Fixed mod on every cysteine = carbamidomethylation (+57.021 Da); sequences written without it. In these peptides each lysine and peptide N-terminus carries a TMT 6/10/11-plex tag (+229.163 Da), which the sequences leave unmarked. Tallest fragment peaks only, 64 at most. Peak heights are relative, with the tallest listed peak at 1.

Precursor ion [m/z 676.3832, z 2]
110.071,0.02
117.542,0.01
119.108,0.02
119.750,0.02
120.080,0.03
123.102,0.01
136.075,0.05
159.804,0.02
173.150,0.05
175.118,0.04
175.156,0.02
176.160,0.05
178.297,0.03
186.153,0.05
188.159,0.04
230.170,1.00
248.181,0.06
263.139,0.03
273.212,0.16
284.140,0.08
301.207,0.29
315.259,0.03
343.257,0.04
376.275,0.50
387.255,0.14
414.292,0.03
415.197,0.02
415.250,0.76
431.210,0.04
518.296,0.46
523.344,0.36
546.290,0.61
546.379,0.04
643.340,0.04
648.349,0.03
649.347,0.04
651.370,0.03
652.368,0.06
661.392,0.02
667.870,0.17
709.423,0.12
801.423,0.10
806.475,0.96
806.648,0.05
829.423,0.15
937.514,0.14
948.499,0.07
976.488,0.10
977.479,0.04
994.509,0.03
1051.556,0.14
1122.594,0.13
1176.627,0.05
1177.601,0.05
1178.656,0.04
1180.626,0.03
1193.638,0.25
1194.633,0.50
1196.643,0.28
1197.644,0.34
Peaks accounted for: 120.08: immonium F, 230.17: intact tag, 273.21: a1, 284.14: internal PW, 301.21: b1, 376.28: y1, 387.26: a2, 415.25: b2, 431.21: internal PWF, 518.30: a3, 523.34: y2, 546.29: b3, 643.34: b4, 667.87: p-NH3^2, 709.42: y3, 801.42: a5, 806.48: y4, 829.42: b5, 937.51: y5, 948.50: a6, 976.49: b6, 1051.56: y6
Peptide call: ANMPWFK
Match probability: 99%
Modified residues: only the fixed ones
Chemical formula: C59[13C]8H100N12[15N]2O13S
Mass error: -0.4 ppm
Share of listed intensity explained: 71%
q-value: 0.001
Order not fixed by the main ion series: none

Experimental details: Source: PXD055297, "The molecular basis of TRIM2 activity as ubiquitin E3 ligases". The study covers Homo sapiens and Mus musculus. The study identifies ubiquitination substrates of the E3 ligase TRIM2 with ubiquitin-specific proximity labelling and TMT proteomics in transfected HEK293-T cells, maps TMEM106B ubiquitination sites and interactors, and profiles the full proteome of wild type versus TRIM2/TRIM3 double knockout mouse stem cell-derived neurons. Experimental condition: method: TMT isobaric labelling, high pH reversed-phase fractionation, nanoLC-MS/MS DDA; fraction: fraction 7. The digestion used trypsin. Fragmentation type: HCD.